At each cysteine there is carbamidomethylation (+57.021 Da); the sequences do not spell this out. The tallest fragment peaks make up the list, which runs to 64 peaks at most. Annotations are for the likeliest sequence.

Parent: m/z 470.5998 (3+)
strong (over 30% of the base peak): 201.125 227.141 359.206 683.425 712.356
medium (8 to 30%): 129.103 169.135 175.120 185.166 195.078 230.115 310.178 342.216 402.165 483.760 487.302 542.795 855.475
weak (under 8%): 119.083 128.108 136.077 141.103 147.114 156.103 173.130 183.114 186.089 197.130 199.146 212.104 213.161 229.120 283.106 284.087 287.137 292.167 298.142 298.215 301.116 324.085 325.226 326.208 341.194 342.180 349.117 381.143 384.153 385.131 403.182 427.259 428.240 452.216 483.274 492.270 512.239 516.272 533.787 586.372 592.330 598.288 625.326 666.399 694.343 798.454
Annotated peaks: {"169.14": "int. PV-CO", "173.13": "int. VT-CO", "175.12": "y1", "183.11": "int. VT-H2O", "185.17": "int. LV-CO", "186.09": "int. QG", "197.13": "int. PV", "199.15": "a2", "201.13": "int. VT", "212.10": "int. TQ-H2O", "213.16": "int. LV", "227.14": "b2", "230.12": "int. TQ", "287.14": "int. TQG", "298.22": "a3", "301.12": "int. QGD", "325.23": "int. PVK", "326.21": "b3", "341.19": "y3-H2O", "342.18": "y3-NH3", "342.22": "y6 2+", "359.21": "y3", "402.17": "int. TQGD", "427.26": "b4", "428.24": "y8 2+", "483.76": "y9-NH3 2+", "487.30": "y4", "492.27": "y9 2+", "533.79": "y10-H2O 2+", "542.80": "y10 2+", "586.37": "y5", "592.33": "y11 2+", "666.40": "y6-NH3", "683.43": "y6", "798.45": "y7", "855.48": "y8"}
Top hit: (ac)-ALVTQGDPVKPSR 0.99
Modifications: acetylation on the N-terminus; Chemical formula: C61H104N18O20; Calculated mass: 1408.7674 Da; Error: +7.2 ppm; Intensity explained: 76%; Neutral mass: 1408.778 Da; Order taken from the database: A1-L2, P11-S12

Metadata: The sample was obtained from Homo sapiens. Fragmentation type: HCD.